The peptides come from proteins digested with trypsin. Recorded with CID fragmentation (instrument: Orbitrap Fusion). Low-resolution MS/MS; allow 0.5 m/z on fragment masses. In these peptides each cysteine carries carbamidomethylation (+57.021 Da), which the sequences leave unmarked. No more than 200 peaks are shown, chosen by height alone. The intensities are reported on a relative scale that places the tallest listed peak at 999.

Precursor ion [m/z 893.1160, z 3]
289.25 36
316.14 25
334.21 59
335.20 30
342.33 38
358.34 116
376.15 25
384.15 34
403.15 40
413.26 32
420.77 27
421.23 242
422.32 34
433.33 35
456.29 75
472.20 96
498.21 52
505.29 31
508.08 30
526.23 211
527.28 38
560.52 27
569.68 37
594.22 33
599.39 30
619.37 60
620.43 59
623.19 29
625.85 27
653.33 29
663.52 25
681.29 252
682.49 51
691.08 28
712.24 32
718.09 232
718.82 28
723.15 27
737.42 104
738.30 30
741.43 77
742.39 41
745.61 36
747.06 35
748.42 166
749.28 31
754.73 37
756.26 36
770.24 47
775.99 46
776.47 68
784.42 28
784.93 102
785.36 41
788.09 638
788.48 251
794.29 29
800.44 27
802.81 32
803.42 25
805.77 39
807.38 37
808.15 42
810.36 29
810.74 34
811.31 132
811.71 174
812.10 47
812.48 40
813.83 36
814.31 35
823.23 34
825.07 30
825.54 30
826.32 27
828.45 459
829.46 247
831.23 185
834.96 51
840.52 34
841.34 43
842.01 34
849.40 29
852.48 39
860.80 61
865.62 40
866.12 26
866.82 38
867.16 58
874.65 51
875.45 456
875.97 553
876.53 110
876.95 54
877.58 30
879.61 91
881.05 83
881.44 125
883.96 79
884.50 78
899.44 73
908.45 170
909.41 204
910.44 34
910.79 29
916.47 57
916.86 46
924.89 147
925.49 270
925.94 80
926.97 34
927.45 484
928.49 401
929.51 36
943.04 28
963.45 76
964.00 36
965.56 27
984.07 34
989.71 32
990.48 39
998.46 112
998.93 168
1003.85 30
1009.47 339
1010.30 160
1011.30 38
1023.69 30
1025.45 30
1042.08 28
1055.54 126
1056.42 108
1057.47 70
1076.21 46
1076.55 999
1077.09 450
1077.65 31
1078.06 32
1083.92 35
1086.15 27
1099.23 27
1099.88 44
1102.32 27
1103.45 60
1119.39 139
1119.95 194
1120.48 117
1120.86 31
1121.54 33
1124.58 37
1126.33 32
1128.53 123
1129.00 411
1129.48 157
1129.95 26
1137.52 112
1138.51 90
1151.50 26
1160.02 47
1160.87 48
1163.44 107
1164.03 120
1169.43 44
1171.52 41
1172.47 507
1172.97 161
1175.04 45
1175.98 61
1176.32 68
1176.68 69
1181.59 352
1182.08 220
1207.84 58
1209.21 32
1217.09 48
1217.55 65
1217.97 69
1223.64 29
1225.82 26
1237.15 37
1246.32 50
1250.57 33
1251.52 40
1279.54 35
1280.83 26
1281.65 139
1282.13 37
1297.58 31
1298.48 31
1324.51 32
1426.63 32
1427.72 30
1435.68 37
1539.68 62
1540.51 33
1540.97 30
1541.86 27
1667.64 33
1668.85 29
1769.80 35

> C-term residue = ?
Arginine, R.

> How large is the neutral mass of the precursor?
Evaluating 3 × (m/z − 1.00728) gives 2676.326 Da.

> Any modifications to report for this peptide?
No.

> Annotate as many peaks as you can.
456.29 y4, 737.42 y7, 865.62 y8, 784.93 y14++, 1181.59 y21++, 788.09 y21+++, 831.23 y22+++, 316.14 b3, 413.26 b4, 526.23 b5, 881.44 b8, 1324.51 b12, 738.30 y7 13C

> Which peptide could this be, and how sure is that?
GEEPLPEEDLSQNNLFKPLAPPSR
Confidence: almost certain, 99%
Other possibilities: none in contention

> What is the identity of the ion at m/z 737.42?
mz=737.42; ion=y7; description=the last 7 residues (PLAPPSR), charge 1+

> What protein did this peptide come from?
Eukaryotic translation initiation factor 3 subunit H (AB1Y20_008616, A0AB34IRS1), residues 274 to 297.

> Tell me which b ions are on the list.
b3, b4, b5, b8 and b12.

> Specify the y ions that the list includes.
y4, y7, y8, y14, y21 and y22.